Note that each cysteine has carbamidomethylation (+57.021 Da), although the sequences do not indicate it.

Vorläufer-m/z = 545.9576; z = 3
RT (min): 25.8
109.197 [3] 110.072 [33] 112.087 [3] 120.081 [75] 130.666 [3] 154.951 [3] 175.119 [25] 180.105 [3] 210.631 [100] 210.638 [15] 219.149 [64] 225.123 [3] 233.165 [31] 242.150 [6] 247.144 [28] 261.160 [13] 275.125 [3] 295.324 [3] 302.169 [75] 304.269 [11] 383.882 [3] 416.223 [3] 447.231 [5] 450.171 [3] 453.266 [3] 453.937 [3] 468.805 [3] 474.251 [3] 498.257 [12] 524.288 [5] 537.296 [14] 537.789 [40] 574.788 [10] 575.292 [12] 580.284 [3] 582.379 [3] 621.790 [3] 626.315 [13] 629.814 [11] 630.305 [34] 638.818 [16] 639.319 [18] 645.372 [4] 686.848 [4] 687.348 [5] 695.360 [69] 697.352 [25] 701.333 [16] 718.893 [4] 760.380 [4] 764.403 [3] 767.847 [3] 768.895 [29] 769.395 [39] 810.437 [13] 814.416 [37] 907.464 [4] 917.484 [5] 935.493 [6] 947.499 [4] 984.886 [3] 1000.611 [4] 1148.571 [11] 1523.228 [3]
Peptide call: VFIQNSHLAQHWR
Match confidence: almost certain
Mods: none
Elemental formula: C75H110N24O18
Protein match: Zinc finger protein 480 (ZNF480, Q8WV37)
Residues: 379-391
Precursor neutral mass: 1634.851 Da
Fragment ions:
* 175.119 = y1
* 498.257 = y3
* 626.315 = y4
* 697.352 = y5
* 810.437 = y6
* 947.499 = y7
* 474.251 = y7(2+)
* 1148.571 = y9
* 574.788 = y9(2+)
* 638.818 = y10(2+)
* 695.360 = y11(2+)
* 768.895 = y12(2+)
* 247.144 = b2
* 630.305 = y10-17(2+)
* 686.848 = y11-17(2+)
* 760.380 = y12-17(2+)
* 629.814 = b11-17(2+)
* 219.149 = a2
* 233.165 = internal FI-28
* 242.150 = internal IQ
* 261.160 = internal FI
* 110.072 = Imm-H
* 112.087 = Imm-R-17
* 120.081 = Imm-F
* 575.292 = y9(2+) isotope
* 639.319 = y10(2+) isotope
* 687.348 = y11-17(2+) isotope
* 769.395 = y12(2+) isotope

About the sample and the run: organism=Homo sapiens. Sample details: strain: U2OS; material: cells; extract: SUMO-modified peptides enriched; method: Q Exactive HF, fractionated; fraction: fraction 6. The proteins had been digested by trypsin. The method of fragmentation was HCD.